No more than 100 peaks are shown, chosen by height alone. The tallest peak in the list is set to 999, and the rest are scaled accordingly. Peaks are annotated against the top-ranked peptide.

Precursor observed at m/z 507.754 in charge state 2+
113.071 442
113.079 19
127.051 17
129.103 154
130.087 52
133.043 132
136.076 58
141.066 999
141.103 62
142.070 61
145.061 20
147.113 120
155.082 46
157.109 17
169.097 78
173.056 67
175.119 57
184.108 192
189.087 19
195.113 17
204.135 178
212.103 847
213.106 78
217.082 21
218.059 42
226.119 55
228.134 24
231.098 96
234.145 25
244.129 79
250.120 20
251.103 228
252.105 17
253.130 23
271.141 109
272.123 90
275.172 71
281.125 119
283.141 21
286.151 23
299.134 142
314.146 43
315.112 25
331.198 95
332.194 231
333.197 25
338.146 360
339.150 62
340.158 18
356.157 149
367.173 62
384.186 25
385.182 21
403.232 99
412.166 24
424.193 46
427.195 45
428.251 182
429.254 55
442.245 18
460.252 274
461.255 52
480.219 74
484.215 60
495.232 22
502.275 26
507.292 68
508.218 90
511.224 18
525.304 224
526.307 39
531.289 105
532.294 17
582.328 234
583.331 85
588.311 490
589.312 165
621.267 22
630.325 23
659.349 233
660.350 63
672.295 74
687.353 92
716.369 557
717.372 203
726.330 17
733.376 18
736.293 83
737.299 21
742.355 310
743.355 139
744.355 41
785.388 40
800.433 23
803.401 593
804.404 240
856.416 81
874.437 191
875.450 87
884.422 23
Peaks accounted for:
* 113.071 = a1
* 127.051 = SG-H2O internal
* 129.103 = y1-H2O
* 130.087 = y1-NH3
* 141.066 = b1
* 142.070 = b1 13C
* 145.061 = SG internal
* 147.113 = y1
* 184.108 = a2
* 204.135 = y2
* 212.103 = b2
* 213.106 = b2 13C
* 271.141 = a3
* 275.172 = y3
* 281.125 = b3-H2O
* 299.134 = b3
* 332.194 = y4
* 333.197 = y4 13C
* 338.146 = b4-H2O
* 339.150 = b4-H2O 13C
* 356.157 = b4
* 403.232 = y5
* 427.195 = b5
* 460.252 = y6
* 461.255 = y6 13C
* 484.215 = b6
* 531.289 = y7
* 532.294 = y7 13C
* 588.311 = y8
* 589.312 = y8 13C
* 659.349 = y9
* 660.350 = y9 13C
* 716.369 = y10
* 717.372 = y10 13C
* 785.388 = y11-H2O
* 803.401 = y11
* 804.404 = y11 13C
* 874.437 = y12
ID: [Carbamyl]-PASGAGAGAGAGK (0.99)
Monoisotopic mass: 1013.4890 Da
Source protein: U3 small nucleolar RNA-interacting protein 2 (RRP9, O43818)
Location: 13-25
Taxon: Homo sapiens
Measured neutral mass: 1013.493 Da
Residues whose order the peaks leave open: none

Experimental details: Derived from Homo sapiens. Protease for the digest: trypsin. Dissociation method: HCD.